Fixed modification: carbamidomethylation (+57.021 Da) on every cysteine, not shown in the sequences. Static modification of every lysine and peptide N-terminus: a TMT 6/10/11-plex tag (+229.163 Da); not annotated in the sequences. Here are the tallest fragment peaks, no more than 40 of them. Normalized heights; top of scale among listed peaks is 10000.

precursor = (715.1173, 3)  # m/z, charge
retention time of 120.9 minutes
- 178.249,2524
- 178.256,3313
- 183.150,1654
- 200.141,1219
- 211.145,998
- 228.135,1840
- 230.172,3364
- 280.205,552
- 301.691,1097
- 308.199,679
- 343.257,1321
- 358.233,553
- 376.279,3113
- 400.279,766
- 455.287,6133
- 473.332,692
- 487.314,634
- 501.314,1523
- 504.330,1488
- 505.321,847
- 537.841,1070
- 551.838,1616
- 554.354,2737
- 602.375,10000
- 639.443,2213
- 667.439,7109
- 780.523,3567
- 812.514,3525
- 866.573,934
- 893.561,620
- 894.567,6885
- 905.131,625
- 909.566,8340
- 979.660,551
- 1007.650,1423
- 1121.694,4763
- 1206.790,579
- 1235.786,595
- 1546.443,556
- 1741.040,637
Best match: LGPGLININIPPLPEK - 99%
Modified residues: only the fixed ones; Theoretical neutral mass: 2142.3182 Da; Error: +5.5 ppm; Explained intensity: 82%; Bond coverage: 14 of 15; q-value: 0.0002; Taxon: Desulfitobacterium hafniense; Measured neutral mass: 2142.330 Da
Fragment assignments: {"int IP-CO": 183.150, "int IN-CO": 200.141, "int IP": 211.145, "int IN": 228.135, "whole tag": 230.172, "y3 2+": 301.691, "int IPP": 308.199, "b1": 343.257, "y4 2+": 358.233, "y1": 376.279, "b2": 400.279, "y6 2+": 455.287, "y2-H2O": 487.314, "y2": 505.321, "b4": 554.354, "y3": 602.375, "a5": 639.443, "b5": 667.439, "b6": 780.523, "y5": 812.514, "a7": 866.573, "b7": 894.567, "y6": 909.566, "a8": 979.660, "b8": 1007.650, "b9": 1121.694}

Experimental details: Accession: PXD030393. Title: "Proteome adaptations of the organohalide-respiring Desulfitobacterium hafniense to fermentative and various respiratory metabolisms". Sampled organism(s): Desulfitobacterium hafniense DCB-2. Recorded for this sample: strain: DCB-2; material: cells; extract: OFF-Gel peptide fraction; fraction: 07. Proteins were digested with trypsin. Precursors were fragmented using HCD; instrument: Orbitrap Fusion Lumos.